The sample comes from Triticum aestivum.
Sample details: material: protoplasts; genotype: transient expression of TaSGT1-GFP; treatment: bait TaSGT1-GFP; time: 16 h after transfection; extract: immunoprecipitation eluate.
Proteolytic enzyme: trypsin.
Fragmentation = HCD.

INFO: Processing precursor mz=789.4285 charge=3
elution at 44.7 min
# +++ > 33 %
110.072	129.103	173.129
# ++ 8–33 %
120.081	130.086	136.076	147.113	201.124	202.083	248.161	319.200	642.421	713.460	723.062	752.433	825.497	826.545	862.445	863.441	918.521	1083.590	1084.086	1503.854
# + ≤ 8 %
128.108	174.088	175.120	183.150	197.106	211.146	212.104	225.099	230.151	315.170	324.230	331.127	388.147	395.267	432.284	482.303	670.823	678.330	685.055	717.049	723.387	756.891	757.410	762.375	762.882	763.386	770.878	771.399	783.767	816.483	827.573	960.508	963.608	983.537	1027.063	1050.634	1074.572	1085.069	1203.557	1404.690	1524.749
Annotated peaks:
147.113: y1
248.161: y2
319.200: y3
432.284: y4
642.421: y6
713.460: y7
826.545: y8
963.608: y9
482.303: y9++
1050.634: y10
1503.854: y14
752.433: y14++
816.483: y15++
918.521: y17++
1083.590: y20++
201.124: b2
315.170: b3
863.441: b8
770.878: b14++
129.103: y1-H2O
130.086: y1-NH3
230.151: y2-H2O
1074.572: y20-H2O++
762.375: b14-NH3++
173.129: a2
783.767: precursor-NH3+++
174.088: internal NS-CO
183.150: internal PL-CO
197.106: internal SH-CO
202.083: internal NS
211.146: internal PL
212.104: internal PN
225.099: internal SH
324.230: internal PLL
331.127: internal NSE
388.147: internal NSEG
395.267: internal LAPL
110.072: immonium H
120.081: immonium F
762.882: b14-NH3++ M+1
763.386: b14-NH3++ M+2
1084.086: y20++ M+1
Proposed peptides:
* TVNSEGFKPNLESHLAPLLATK	secure, 99%
Modified residues: none | Mass error: -0.2 ppm | Bonds covered: 14 of 21 | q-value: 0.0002 | Order not fixed by the main ion series: T1-V2, S4-E5, G6-F7, P9-E12, P17-L18